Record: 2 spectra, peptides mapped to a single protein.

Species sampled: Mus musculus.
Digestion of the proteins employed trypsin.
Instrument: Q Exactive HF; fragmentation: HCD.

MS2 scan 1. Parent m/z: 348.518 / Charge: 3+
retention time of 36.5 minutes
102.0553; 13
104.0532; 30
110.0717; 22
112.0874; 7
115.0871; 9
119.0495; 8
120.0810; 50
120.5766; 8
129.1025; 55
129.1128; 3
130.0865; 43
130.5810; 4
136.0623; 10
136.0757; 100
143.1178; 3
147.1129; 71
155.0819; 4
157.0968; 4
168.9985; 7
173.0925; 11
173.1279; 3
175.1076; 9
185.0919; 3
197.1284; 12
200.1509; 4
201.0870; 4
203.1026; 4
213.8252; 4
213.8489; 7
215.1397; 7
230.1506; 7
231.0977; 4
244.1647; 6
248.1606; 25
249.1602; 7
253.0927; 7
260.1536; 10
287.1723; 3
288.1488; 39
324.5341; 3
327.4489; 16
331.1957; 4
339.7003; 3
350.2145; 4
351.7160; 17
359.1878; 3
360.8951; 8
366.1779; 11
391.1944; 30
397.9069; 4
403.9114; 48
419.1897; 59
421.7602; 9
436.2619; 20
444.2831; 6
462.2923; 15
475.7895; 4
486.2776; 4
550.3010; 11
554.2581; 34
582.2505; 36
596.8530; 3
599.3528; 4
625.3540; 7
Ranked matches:
- RMMYLTTK (0.99)
Assigned peaks: 136.0757 immonium Y | 147.1129 y1 | 419.1897 b3 | 129.1025 y1-H2O | 130.0865 y1-NH3 | 288.1488 b2 | 582.2505 b4 | 554.2581 a4 | 391.1944 a3 | 104.0532 immonium M | 248.1606 y2 | 462.2923 y4 | 197.1284 internal-LT-H2O | 136.0623 b2-NH3^2 | 260.1536 a2 | 175.1076 y3^2 | 625.3540 y5 | 215.1397 internal-LT | 230.1506 y2-H2O | 112.0874 immonium R-NH3 | 444.2831 y4-H2O | 203.1026 internal-TT | 331.1957 y3-H2O | 129.1128 a1 | 185.0919 internal-TT-H2O

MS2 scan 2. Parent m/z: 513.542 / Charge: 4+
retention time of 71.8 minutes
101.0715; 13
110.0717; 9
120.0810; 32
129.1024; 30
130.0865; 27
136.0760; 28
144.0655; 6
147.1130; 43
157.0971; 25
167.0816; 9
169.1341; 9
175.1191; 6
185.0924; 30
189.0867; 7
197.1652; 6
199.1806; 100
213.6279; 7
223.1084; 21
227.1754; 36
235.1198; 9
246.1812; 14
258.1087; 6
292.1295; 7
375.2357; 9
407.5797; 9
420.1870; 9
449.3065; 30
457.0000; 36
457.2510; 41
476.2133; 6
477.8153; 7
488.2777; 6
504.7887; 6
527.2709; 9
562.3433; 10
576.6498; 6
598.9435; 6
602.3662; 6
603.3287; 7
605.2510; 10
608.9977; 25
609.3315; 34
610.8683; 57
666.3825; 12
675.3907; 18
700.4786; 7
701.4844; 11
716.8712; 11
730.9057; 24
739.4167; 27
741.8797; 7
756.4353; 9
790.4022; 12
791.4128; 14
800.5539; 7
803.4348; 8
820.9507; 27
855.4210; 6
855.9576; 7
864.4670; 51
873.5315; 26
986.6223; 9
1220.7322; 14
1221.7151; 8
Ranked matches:
- ILPSYQEPHLPRQVFVK (0.99)
Assigned peaks: 199.1806 a2 | 610.8683 y10^2 | 864.4670 y14^2 | 147.1130 y1 | 457.2510 y15^4 M+1 | 457.0000 y15^4 | 227.1754 b2 | 609.3315 y15^3 M+1 | 120.0810 immonium F | 185.0924 internal-PS | 129.1024 y1-H2O | 136.0760 immonium Y | 130.0865 y1-NH3 | 820.9507 y13^2 | 739.4167 y12^2 | 873.5315 y7 | 157.0971 internal-PS-CO | 608.9977 y15^3 | 730.9057 y12-NH3^2 | 675.3907 y11^2 | 1220.7322 y10 | 246.1812 y2 | 101.0715 immonium Q | 666.3825 y11-H2O^2 | 562.3433 y9^2 | 110.0717 immonium H | 375.2357 y9^3 | 235.1198 internal-PH | 407.5797 y10^3 | 986.6223 y8 | 167.0816 internal-PS-H2O | 292.1295 internal-YQ | 855.9576 y14-NH3^2 | 576.6498 y14^3 | 258.1087 internal-QE | 476.2133 internal-PSYQ

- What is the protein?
  MAGUK p55 subfamily member 2 (Mpp2, Q9WV34).

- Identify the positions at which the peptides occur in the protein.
  ILPSYQEPHLPRQVFVK (215-231), RMMYLTTK (320-327).

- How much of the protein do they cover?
  25 of 552 residues (5%).